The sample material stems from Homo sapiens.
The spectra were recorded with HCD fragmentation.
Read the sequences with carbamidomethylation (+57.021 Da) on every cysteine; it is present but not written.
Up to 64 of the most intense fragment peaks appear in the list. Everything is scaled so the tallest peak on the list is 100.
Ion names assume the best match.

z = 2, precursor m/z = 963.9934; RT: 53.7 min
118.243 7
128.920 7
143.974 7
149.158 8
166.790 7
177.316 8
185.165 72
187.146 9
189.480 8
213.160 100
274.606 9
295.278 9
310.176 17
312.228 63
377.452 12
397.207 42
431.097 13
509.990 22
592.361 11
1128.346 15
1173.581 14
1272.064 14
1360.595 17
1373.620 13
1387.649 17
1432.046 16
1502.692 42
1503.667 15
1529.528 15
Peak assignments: y2 +YK at 310.176, y3 +S at 397.207, y11 at 1387.649, b2 +LV at 213.160, b3 +V at 312.228, a2 at 185.165
Interpretation: LVVINSQEEQEFLSYK isolated at M+1
Match probability: 70%
Other contenders: LVVIN[Deamidated]SQEEQEFLSYK (15%)
Source protein: C-type lectin domain family 4 member E (CLEC4E, Q9ULY5)
Position in protein: 115-130
Organism: Homo sapiens
Neutral mass: 1925.972 Da (M+1 peak)